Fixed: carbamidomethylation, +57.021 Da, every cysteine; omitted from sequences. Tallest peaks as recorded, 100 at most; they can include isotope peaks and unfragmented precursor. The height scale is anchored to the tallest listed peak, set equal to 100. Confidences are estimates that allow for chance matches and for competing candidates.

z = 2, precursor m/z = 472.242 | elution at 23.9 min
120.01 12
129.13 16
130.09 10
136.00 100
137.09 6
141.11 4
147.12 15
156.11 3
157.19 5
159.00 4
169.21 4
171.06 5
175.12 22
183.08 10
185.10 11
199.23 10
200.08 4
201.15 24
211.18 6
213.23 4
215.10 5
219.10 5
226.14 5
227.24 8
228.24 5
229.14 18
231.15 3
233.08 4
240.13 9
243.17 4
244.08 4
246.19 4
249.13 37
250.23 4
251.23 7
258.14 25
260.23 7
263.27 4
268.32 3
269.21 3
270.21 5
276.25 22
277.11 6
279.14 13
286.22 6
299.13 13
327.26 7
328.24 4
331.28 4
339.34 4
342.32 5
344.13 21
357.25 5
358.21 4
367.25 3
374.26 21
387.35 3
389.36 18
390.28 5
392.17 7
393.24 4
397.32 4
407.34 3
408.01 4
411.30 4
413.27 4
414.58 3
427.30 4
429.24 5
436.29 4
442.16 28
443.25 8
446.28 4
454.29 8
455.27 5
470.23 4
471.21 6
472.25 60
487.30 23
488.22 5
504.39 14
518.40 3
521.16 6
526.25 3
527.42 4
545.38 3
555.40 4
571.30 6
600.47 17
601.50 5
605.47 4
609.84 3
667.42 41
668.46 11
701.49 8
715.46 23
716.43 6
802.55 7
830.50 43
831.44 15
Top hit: IYYDIEK (0.99)
Modifications: none
Theoretical neutral mass: 942.4698 Da
Matched intensity: 38%
Backbone bonds with an ion: 6 of 6
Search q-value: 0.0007
Neutral mass: 942.469 Da
Interpreted peaks: [(147.12, "y1"), (276.25, "y2"), (389.36, "y3"), (504.39, "y4"), (667.42, "y5"), (830.50, "y6"), (555.40, "b4"), (668.46, "b5"), (129.13, "y1-18"), (258.14, "y2-18"), (487.30, "y4-17"), (249.13, "a2"), (136.00, "imm Y"), (390.28, "y3 13C"), (488.22, "y4-17 13C"), (831.44, "y6 13C")]

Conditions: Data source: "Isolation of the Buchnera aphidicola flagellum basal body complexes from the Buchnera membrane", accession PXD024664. Sample from Buchnera aphidicola str. APS (Acyrthosiphon pisum). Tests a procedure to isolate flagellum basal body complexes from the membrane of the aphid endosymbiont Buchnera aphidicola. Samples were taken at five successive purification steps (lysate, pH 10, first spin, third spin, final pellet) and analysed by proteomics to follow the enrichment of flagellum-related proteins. Conditions of this sample: strain: APS (symbiont of Acyrthosiphon pisum); material: Buchnera cells isolated from pea aphids; host: Acyrthosiphon pisum line LSR1, 4th instar. The proteins were cleaved with trypsin. These spectra were measured on Orbitrap Fusion. Fragment m/z values are accurate only to about 0.5.